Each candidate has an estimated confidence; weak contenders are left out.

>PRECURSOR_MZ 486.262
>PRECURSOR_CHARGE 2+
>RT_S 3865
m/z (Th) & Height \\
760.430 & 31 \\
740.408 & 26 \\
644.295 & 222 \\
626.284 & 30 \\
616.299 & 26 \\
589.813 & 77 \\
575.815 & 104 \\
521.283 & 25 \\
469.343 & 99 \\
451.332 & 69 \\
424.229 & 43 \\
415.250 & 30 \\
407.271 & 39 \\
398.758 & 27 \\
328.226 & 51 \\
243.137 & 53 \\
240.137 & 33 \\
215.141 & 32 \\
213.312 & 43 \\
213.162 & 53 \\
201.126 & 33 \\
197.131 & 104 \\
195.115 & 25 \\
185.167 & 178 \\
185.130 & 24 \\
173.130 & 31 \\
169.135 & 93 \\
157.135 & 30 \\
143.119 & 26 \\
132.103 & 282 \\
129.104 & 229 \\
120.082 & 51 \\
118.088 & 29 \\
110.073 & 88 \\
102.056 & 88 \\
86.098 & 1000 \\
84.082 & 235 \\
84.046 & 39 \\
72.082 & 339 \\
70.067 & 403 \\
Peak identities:
P immonium 70.067
V immonium 72.082
E-H2O immonium 84.046
K-NH3 immonium 84.082
L/I immonium 86.098
E immonium 102.056
y_1 132.103
int(VP-CO) 169.135
int(VP) 197.131
y_2-H2O 213.162
b_2-H2O 240.137
y_3 328.226
a_6 616.299
b_6-H2O 626.284
b_6 644.295
Peptide: KEDDGVPVI (confidence 0.90)
Chemical formula: C42H70N10O16 | Matched intensity: 68% | From protein: Cell adhesion molecule 1 (CADM1, Q9BY67) | Organism: Homo sapiens | Neutral mass: 970.509 Da | Residues whose order the peaks leave open: K1-V6, P7-V8

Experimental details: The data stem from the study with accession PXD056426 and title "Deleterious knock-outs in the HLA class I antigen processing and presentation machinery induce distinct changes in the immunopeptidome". The material is from Homo sapiens. Sample conditions: strain: HAP1; material: cultured cells; extract: HLA class I immunopeptides (W6/32 immunoprecipitation). Data were acquired on peptides that had not been treated with a protease. The measurements used Q Exactive HF as the mass spectrometer and HCD for fragmentation.